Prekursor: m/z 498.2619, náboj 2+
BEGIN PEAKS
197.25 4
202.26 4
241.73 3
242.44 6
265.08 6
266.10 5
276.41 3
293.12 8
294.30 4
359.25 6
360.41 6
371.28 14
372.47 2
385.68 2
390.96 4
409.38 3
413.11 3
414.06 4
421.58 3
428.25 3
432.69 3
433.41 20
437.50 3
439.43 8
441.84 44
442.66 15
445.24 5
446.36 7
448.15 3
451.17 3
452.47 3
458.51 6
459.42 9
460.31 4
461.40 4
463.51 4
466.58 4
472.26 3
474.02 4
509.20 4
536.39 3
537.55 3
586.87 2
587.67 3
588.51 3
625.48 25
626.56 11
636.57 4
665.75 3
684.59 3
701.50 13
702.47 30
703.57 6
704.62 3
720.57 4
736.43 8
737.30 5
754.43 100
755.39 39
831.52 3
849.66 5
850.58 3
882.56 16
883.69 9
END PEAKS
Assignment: IQEVLS(ph)VK, probability 99%
Modified residues: phosphorylation on S6 | Calculated mass: 994.5100 Da | Mass error: -0.8 ppm | Share of listed intensity explained: 51% | Bonds covered: 4 of 7 | Measured neutral mass: 994.509 Da | Order not shown by the fragments: V4-V7
Interpreted peaks:
ion	m/z
b3	371.28
b3 M+1	372.47
y7 2+	441.84
y5	625.48
y5 M+1	626.56
y6-H2O	736.43
y6	754.43
y6 M+1	755.39
b7-H2O	831.52
b7	849.66
b7 M+1	850.58
y7	882.56
y7 M+1	883.69

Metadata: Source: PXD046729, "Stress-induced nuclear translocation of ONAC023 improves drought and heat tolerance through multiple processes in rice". Taxon: Oryza sativa. The study asks how the rice NAC transcription factor ONAC023 is moved into the nucleus under drought and heat stress. Anti-FLAG immunoprecipitation followed by mass spectrometry was done on seedlings of a line overexpressing FLAG-tagged ONAC023 and on wild-type seedlings, after drought or heat stress, in two repeats, to find interacting proteins. Sample conditions: strain: Zhonghua 11 (japonica); material: seedlings; extract: anti-FLAG immunoprecipitation, in-gel trypsin digest. Instrument for these spectra: LTQ Orbitrap Velos. The fragment scans are low resolution (about ±0.5 m/z).